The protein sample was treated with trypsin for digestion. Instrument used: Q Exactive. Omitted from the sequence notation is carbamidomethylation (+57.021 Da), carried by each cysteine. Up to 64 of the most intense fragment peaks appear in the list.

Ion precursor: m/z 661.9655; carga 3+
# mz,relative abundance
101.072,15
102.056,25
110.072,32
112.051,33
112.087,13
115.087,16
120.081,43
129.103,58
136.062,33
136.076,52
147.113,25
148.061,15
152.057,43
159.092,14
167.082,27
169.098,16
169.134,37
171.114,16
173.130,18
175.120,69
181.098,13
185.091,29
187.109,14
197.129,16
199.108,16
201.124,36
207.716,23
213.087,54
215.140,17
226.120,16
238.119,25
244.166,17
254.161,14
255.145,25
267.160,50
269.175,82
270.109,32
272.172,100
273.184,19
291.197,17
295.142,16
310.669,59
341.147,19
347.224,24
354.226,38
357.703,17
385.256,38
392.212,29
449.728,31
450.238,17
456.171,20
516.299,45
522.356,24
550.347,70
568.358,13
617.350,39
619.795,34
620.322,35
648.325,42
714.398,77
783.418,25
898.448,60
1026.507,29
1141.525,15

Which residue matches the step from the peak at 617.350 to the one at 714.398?
The peaks are 97.048 apart, matching proline (P) with residue mass 97.053.

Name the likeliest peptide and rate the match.
  KRS[+79.9663]PVPDGADS[+79.9663]PTMLPR: 0.99

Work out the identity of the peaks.
y_2 at 272.172 | y_6 at 714.398 | b_5-H3PO4 at 550.347 | y_1 at 175.120 | y_8-H3PO4 at 898.448 | y_4 at 516.299 | b_5 at 648.325 | y_5 at 617.350 | y_3 at 385.256 | b_3-H3PO4 at 354.226 | y_12-H3PO4(2+) at 619.795 | int. PDG at 270.109 | y_8-H3PO4(2+) at 449.728 | y_7-H3PO4(2+) at 392.212 | y_10-H3PO4 at 1026.507 | y_2-NH3 at 255.145 | y_7-H3PO4 at 783.418 | int. PDGAD at 456.171 | int. PDGA at 341.147 | y_6(2+) at 357.703 | y_11-H3PO4 at 1141.525 | y_2-H2O at 254.161 | Imm-R-NH3 at 112.087